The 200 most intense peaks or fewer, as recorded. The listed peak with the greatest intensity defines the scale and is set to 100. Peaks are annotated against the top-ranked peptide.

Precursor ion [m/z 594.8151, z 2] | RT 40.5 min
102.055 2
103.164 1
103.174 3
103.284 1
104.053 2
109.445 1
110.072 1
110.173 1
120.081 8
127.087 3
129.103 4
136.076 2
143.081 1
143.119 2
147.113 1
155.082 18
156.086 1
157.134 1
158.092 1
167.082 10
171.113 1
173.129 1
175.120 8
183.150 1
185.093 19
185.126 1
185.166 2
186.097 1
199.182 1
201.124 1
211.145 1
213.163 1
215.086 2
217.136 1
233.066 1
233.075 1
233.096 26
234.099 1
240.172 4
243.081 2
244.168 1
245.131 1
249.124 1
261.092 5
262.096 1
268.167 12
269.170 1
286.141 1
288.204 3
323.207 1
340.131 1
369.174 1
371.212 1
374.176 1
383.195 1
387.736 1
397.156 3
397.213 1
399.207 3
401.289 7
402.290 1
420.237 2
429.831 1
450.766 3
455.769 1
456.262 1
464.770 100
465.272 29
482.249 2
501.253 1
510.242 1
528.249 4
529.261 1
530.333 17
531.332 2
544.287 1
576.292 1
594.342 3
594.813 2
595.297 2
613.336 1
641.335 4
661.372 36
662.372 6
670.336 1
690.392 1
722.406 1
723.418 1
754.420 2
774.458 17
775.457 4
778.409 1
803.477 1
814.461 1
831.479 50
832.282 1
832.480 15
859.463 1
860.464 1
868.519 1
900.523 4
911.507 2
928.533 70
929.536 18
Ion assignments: y1 = 175.12; y2 = 288.20; y3 = 401.29; y4 = 530.33; y5 = 661.37; y6 = 774.46; y6++ = 387.74; y7 = 831.48; y8 = 928.53; y8++ = 464.77; b2 = 261.09; b5 = 528.25; y1-NH3 = 158.09; y8-NH3 = 911.51; y8-H2O++ = 455.77; b2-H2O = 243.08; b3-H2O = 340.13; b4-H2O = 397.16; b5-H2O = 510.24; a1 = 102.06; a2 = 233.10; prec++ = 594.81; internal PG-CO = 127.09; internal GL-CO = 143.12; internal PG = 155.08; internal GL = 171.11; internal LM-CO = 217.14; internal LM = 245.13; internal PGL = 268.17; internal LME = 374.18; internal MPGL = 399.21; internal PGLMEL = 641.34; immonium M = 104.05; internal PG 13C = 156.09; a2 13C = 234.10; b2 13C = 262.10; internal PGL 13C = 269.17; y3 13C = 402.29; y8++ 13C = 465.27; y4 13C = 531.33; y5 13C = 662.37; y6 13C = 775.46; y7 13C = 832.48; y8 13C = 929.54
Ranking: {"EMPGLMELIR": "99%"}
Modified residues: none | Precursor error: +9.6 ppm | Intensity explained: 82% | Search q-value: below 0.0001 | Observed mass: 1187.616 Da | Residues the ladder does not order: E1-M2

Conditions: Species in the dataset: Nitratidesulfovibrio vulgaris str. Hildenborough and Methanococcus maripaludis S2. The sample: material: whole cells; medium: CCMA medium, anaerobic, 37 °C; time: stationary phase. Protein cleavage by trypsin. Instrument used: Orbitrap Exploris 480. Fragmentation used: HCD.